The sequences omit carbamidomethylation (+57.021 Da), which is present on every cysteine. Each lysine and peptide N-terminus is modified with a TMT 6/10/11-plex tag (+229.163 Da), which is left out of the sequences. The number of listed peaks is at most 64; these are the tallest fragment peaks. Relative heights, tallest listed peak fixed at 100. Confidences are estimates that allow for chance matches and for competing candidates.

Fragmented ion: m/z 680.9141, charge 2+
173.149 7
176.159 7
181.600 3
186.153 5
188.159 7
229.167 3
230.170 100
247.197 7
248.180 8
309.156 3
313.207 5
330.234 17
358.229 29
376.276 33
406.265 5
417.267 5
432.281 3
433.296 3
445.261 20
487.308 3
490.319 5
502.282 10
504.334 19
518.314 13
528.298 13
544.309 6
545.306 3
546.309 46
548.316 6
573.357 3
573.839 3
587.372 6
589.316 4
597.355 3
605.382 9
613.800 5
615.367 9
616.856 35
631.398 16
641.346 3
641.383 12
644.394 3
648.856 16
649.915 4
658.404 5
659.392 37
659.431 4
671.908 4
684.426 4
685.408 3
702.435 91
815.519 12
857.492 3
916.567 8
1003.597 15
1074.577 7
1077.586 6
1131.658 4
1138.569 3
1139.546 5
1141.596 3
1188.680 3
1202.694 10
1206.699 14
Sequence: QSTLPTQK
Reliability: 99%
Molecular formula: C54[13C]8H107N13[15N]2O18
Calculated mass: 1359.8128 Da
Backbone bonds with an ion: 7 of 7
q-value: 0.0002
Protein: Connector enhancer of kinase suppressor of ras 2 (Cnksr2, Q9Z1T4)
Taxon: Rattus norvegicus
Order not fixed by the main ion series: none
Labelled peaks: y1+ at 376.276 | y2+ at 504.334 | y3+ at 605.382 | y4+ at 702.435 | y5+ at 815.519 | y6+ at 916.567 | y7+ at 1003.597 | b1+ at 358.229 | b2+ at 445.261 | b3+ at 546.309 | b4+ at 659.392 | b6+ at 857.492 | y2-NH3+ at 487.308 | y3-H2O+ at 587.372 | y4-H2O+ at 684.426 | y4-NH3+ at 685.408 | b3-H2O+ at 528.298 | b4-H2O+ at 641.383 | a1+ at 330.234 | a2+ at 417.267 | a3+ at 518.314 | a4+ at 631.398 | parent-H2O++ at 671.908 | cleaved tag at 230.170

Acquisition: Sampled organism(s): Rattus norvegicus. Recorded for this sample: material: whole brain. The protease here was trypsin. Mass spectrometer Orbitrap Fusion, fragmentation HCD.